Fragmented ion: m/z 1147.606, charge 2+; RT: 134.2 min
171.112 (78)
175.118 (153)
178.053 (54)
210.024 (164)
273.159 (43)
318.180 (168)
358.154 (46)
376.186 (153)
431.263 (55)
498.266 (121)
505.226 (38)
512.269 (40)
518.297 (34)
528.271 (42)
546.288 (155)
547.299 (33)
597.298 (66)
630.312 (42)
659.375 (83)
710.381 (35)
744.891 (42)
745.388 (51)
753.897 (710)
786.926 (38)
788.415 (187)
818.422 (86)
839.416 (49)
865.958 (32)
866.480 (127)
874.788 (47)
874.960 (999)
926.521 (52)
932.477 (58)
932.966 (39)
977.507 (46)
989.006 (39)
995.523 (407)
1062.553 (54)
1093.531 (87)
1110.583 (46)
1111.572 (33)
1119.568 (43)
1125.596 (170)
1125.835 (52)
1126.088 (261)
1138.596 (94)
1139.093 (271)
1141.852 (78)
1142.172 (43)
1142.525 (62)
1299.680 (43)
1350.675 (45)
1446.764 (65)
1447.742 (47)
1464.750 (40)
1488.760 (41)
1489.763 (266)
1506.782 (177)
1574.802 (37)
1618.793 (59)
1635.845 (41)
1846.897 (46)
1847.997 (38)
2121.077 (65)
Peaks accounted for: 175.118 = y1 | 597.298 = y5 | 866.480 = y7 | 995.523 = y8 | 1506.782 = y13 | 753.897 = y13^2 | 1635.845 = y14 | 818.422 = y14^2 | 874.960 = y15^2 | 932.477 = y16^2 | 989.006 = y17^2 | 1062.553 = y18^2 | 171.112 = b2 | 318.180 = b3 | 431.263 = b4 | 546.288 = b5 | 659.375 = b6 | 788.415 = b7 | 1299.680 = b12 | 977.507 = y8-18 | 1093.531 = y9-17 | 1488.760 = y13-18 | 1489.763 = y13-17 | 744.891 = y13-18^2 | 745.388 = y13-17^2 | 1618.793 = y14-17 | 865.958 = y15-18^2 | 1846.897 = y16-17 | 518.297 = a5 | 1138.596 = prec-18^2 | 1139.093 = prec-17^2 | 376.186 = internal FLD | 512.269 = internal PTVVD
Top hit: AVFLDLEPTVVDEIRTGTYR [very strong, 99%]
Modified residues: none
Chemical formula: C103H164N26O33
Bonds covered: 10 of 19
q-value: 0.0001
Residues the ladder does not order: A1-V2, P8-D12, I14-R15, T16-Y19

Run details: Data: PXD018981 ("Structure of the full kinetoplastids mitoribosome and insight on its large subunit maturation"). Organisms in this study: Leishmania tarentolae and Trypanosoma cruzi cruzi. Protein digestion was performed with trypsin. Mass spectrometer: Q Exactive.